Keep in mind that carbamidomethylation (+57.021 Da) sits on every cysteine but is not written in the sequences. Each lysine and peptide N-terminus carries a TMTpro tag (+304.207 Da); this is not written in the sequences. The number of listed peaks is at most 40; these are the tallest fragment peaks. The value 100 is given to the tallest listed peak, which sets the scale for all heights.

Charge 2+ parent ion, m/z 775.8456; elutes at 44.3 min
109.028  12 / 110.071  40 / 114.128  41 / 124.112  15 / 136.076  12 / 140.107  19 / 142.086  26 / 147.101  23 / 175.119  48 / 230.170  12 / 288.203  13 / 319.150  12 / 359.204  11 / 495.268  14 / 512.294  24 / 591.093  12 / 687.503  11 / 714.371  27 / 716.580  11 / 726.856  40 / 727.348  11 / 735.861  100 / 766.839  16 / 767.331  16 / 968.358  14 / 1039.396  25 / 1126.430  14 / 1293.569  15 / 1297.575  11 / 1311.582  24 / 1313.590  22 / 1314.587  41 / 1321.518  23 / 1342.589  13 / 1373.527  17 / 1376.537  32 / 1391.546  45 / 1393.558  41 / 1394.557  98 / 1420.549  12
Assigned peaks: 110.07 imm(H) | 136.08 imm(Y) | 175.12 y1 | 288.20 y2 | 495.27 y4-NH3 | 512.29 y4 | 714.37 y6 | 726.86 p-H3PO4++ | 766.84 p-H2O++ | 767.33 p-NH3++ | 968.36 b4 | 1039.40 b5 | 1126.43 b6
Peptide call: CY(+79.97)EMASHLR, 0.99
Mods: phosphorylation on Y2; Molecular formula: C56[13C]7H101N16[15N]2O21PS2; Monoisotopic mass: 1549.6743 Da; Precursor error: +1.5 ppm; Matched intensity: 30%; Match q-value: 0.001; Species: Homo sapiens; Measured neutral mass: 1549.677 Da; Residues whose order the peaks leave open: C1-E3

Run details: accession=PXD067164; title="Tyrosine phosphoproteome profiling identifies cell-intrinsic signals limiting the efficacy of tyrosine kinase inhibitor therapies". organism=Homo sapiens. Recorded for this sample: material: cultured cancer cells; medium: RPMI-1640 with 10% FBS; extract: phosphotyrosine peptide immunoprecipitation then Fe-NTA enrichment. Enzyme: trypsin. MS/MS on Orbitrap Exploris 480, fragmentation by HCD.